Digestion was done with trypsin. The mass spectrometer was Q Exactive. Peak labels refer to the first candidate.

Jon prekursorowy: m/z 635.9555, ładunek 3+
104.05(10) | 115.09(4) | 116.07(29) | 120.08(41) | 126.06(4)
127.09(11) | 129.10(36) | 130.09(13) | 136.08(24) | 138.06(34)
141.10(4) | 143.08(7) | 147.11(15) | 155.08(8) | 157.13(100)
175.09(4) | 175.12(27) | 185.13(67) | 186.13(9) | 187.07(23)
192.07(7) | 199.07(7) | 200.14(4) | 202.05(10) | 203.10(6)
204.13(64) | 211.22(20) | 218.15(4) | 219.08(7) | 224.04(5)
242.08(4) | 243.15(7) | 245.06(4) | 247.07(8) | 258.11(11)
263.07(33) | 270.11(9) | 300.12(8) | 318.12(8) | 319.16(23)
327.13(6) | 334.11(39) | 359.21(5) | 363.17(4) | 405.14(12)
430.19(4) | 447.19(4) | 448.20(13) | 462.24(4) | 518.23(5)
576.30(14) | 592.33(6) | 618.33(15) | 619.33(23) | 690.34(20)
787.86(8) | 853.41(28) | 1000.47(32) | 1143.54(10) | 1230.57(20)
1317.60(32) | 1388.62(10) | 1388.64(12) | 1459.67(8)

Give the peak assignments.
147.11: y1 +K, 204.13: y2 +G, 319.16: y3 +D, 448.20: y4 +E, 576.30: y5 +K, 690.34: y6 +N, 853.41: y7 +Y, 1000.47: y8 +F, 1143.54: y9 +E(me), 1230.57: y10 +S, 1317.60: y11 +S, 1388.64: y12 +A, 1459.67: y13 +A, 787.86: y14 2+ +D, 185.13: b2 +LA, 447.19: b4 +M(ox)D, 518.23: b5 +A, 129.10: y1-H2O, 130.09: y1-NH3, 186.13: y2-H2O, 430.19: y4-H2O, 157.13: a2, 115.09: internal AA-CO, 143.08: internal AA, 187.07: internal DA, 219.08: internal AM(ox), 243.15: internal NK, 258.11: internal DAA, 263.07: internal M(ox)D, 334.11: internal AM(ox)D, 405.14: internal AM(ox)DA, 104.05: imm(M), 120.08: imm(F), 136.08: imm(Y)

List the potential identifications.
LAM(ox)DAASSE(me)FYNKEDGK
Confidence in the match: 0.90

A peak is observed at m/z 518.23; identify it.
Ion: b5. m/z: 518.23. Corresponds to the first 5 residues (LAMDA), charge 1+.